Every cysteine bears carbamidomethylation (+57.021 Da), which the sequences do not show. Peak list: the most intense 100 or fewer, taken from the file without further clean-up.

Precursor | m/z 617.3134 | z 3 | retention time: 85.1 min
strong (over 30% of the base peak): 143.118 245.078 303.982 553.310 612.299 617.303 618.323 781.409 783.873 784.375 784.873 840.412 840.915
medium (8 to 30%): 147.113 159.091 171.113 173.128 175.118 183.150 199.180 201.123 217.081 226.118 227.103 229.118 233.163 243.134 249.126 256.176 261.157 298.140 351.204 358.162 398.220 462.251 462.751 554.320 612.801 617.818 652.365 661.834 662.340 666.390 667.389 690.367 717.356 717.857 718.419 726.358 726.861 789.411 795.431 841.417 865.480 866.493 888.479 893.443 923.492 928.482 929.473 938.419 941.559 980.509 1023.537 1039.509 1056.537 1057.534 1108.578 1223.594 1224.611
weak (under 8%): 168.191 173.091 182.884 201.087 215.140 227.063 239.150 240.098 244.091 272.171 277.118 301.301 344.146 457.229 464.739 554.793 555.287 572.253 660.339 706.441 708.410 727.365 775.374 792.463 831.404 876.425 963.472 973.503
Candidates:
  GLIDEVDQDFTSRINK (confidence 99%)
Elemental formula: C79H128N22O29; Error: -1.8 ppm; Matched intensity: 44%; Backbone bonds with an ion: 11 of 15; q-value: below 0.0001; Species: Bos taurus; Precursor neutral mass: 1848.918 Da; Residues whose order the peaks leave open: G1-L2, T11-I14
Fragment annotation: a2 = 143.12 | y1 = 147.11 | b2 = 171.11 | y2 = 261.16 | int DEV = 344.15 | y6-17^2+ = 351.20 | int IDE = 358.16 | int IDEV = 457.23 | y9^2+ = 554.79 | y10^2+ = 612.30 | y10^2+ isotope = 612.80 | y11^2+ = 661.83 | y11^2+ isotope = 662.34 | y12-18^2+ = 717.36 | y12-18^2+ isotope = 717.86 | y6 = 718.42 | y12^2+ = 726.36 | y12^2+ isotope = 726.86 | y12^2+ 2nd isotope = 727.37 | y13-17^2+ = 775.37 | y13^2+ = 783.87 | y13^2+ isotope = 784.38 | y13^2+ 2nd isotope = 784.87 | y14-18^2+ = 831.40 | y14^2+ = 840.41 | y14^2+ isotope = 840.92 | y14^2+ 2nd isotope = 841.42 | y7 = 865.48 | y8-17 = 963.47 | y8 = 980.51 | y9 = 1108.58 | y10 = 1223.59

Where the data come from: The sample under study is from Bos taurus. Experimental condition: material: testes parenchyma. Digest: trypsin. Precursors were fragmented using HCD; instrument: Q Exactive.